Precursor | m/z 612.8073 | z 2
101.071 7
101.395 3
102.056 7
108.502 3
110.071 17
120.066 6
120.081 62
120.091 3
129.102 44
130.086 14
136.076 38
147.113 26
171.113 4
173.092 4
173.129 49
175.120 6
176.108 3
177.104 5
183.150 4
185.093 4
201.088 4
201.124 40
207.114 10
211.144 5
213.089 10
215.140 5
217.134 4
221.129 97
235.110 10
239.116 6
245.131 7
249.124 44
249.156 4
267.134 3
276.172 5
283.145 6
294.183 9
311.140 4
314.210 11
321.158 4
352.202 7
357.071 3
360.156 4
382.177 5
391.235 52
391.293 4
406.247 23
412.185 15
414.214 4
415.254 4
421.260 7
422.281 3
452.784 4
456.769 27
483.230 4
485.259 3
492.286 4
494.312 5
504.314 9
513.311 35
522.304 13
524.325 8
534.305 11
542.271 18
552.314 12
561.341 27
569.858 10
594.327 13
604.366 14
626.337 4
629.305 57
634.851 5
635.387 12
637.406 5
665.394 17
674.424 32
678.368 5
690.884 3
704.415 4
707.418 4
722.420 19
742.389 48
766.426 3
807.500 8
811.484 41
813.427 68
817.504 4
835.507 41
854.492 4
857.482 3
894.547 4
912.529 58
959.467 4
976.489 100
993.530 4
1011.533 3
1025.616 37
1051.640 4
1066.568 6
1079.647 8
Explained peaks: y1 at 175.120, y4 at 542.271, y5 at 629.305, y6 at 742.389, y7 at 813.427, y8 at 976.489, b2 at 249.124, b3 at 412.185, b4 at 483.230, y2-NH3 at 321.158, y8-NH3 at 959.467, a2 at 221.129, int. FYA at 382.177, immonium F at 120.081, immonium Y at 136.076
Suggested sequence: TFYALSGFYR - almost certain, 99%
Molecular formula: C60H81N13O15; Calculated monoisotopic mass: 1223.5975 Da; Share of listed intensity explained: 36%; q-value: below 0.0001; Taxon: Cellulophaga lytica; Observed mass: 1223.600 Da; Order taken from the database: T1-F2, G7-Y9
Further peaks fit a co-eluting peptide: SLLTHLGLPFK/2 at m/z 613.37, with y1 at 147.113, b2 at 201.124, y2 at 294.183, b3 at 314.210, y3 at 391.235, b4 at 415.254, b5 at 552.314, y5 at 561.341, y6 at 674.424, b7 at 722.420, y7 at 811.484, b8 at 835.507, y8 at 912.529, y9 at 1025.616

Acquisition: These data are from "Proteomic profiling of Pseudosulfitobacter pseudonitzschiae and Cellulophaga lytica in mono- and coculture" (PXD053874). Species in the dataset: Cellulophaga lytica and Pseudosulfitobacter pseudonitzschiae. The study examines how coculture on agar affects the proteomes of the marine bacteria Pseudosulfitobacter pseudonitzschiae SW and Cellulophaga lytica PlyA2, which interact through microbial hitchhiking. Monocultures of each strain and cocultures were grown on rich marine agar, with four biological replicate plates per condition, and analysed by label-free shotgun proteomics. Sample conditions: material: cells from agar colonies; medium: RMAR agar (1.2% agar). The digestion used trypsin. MS2 spectra: HCD, acquired on Orbitrap Exploris 480.